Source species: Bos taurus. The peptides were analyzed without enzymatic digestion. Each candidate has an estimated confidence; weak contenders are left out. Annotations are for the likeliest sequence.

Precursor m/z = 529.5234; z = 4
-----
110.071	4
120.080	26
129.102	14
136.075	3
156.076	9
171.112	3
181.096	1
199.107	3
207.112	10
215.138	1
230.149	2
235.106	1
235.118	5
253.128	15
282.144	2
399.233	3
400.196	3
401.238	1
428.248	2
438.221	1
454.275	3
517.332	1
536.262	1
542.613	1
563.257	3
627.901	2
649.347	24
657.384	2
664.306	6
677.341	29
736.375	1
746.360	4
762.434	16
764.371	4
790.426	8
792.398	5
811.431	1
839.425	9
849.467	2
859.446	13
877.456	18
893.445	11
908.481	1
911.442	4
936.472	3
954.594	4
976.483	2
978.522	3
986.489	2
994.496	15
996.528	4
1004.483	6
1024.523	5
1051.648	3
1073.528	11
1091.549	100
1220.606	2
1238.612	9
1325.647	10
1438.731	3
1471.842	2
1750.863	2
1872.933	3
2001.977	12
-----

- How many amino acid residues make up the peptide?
  Its length is 17 residues.

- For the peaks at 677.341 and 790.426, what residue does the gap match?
  The gap is 113.085, which matches leucine or isoleucine (L/I), residue mass 113.084.

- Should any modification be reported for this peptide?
  No reportable modification.

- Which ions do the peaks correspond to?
  110.07 imm. H
120.08 imm. F
136.08 imm. Y
156.08 y1
171.11 PT-CO internal
181.10 PT-H2O internal
199.11 PT internal
207.11 SF-CO internal
215.14 a2
230.15 TK internal
235.11 SF internal
235.12 y2-H2O
253.13 y2
399.23 b3
400.20 y3
428.25 PTTK internal
438.22 y7-H2O++
563.26 y4
649.35 a5
664.31 y5
677.34 b5
762.43 a6
790.43 b6
792.40 y6
849.47 a7
859.45 b7-H2O
877.46 b7
893.45 y7
976.48 y8-H2O
994.50 y8
996.53 a8
1024.52 b8
1073.53 y9-H2O
1091.55 y9
1220.61 y10-H2O
1238.61 y10
1325.65 y11
1438.73 y12
1872.93 y15
2001.98 y16

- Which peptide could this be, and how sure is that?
  LERMFLSFPTTKTYFPH
Estimated confidence: almost certain, 99%
Lower-ranked matches: -

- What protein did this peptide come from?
  Hemoglobin subunit alpha (HBA, P01966), residues 30 to 46; it is shared, with other genes numbering 1.